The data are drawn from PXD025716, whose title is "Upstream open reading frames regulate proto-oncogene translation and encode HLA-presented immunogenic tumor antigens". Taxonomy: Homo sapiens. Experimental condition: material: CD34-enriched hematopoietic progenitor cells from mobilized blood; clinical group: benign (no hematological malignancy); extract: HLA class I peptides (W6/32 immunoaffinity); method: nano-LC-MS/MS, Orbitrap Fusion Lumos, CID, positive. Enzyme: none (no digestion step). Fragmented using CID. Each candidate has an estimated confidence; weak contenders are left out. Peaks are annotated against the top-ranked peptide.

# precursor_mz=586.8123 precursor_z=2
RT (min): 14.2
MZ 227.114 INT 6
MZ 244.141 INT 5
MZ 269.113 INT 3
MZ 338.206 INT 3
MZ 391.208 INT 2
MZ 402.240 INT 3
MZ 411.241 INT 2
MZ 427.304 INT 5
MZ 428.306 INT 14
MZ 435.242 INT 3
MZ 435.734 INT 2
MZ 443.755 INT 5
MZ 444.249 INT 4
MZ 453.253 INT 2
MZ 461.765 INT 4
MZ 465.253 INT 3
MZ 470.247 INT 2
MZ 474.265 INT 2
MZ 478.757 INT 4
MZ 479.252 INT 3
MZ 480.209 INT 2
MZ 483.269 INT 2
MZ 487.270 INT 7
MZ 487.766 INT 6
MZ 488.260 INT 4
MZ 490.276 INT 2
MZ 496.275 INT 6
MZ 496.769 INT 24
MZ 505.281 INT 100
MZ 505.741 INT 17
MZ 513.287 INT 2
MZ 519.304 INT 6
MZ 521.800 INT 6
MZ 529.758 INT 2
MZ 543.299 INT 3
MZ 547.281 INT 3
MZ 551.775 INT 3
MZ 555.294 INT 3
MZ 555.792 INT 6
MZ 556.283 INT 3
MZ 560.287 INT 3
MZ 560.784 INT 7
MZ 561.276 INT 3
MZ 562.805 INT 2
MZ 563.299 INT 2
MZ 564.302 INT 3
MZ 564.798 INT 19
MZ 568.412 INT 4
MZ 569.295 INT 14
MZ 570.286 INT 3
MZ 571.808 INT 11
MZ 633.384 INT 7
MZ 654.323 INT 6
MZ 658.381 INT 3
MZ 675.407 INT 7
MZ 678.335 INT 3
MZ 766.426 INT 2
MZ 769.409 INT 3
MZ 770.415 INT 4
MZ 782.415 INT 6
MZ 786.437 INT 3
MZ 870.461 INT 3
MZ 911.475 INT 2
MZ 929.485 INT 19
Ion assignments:
269.113: y(2) +SY
654.323: y(5) +RQT
782.415: y(6) +K
929.485: y(7) +F
543.299: y(8)++ +R
244.141: b(2) +SR
391.208: b(3) +F
519.304: b(4) +K
675.407: b(5) +R
338.206: b(5)++
402.240: b(6)++ +Q
496.275: b(8)++ +TS
480.209: y(4)-H2O
911.475: y(7)-H2O
227.114: b(2)-NH3
658.381: b(5)-NH3
786.437: b(6)-NH3
443.755: b(7)-H2O++
444.249: b(7)-NH3++
487.270: b(8)-H2O++
487.766: b(8)-NH3++
Possible peptides:
1) SRFKRQTSY, 99%
Theoretical neutral mass: 1171.6098 Da
Precursor mass error: +0.2 ppm
Cleavages seen: 8 of 8
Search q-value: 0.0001
Taxon: Homo sapiens
Observed mass: 1171.610 Da
Residues the ladder does not order: none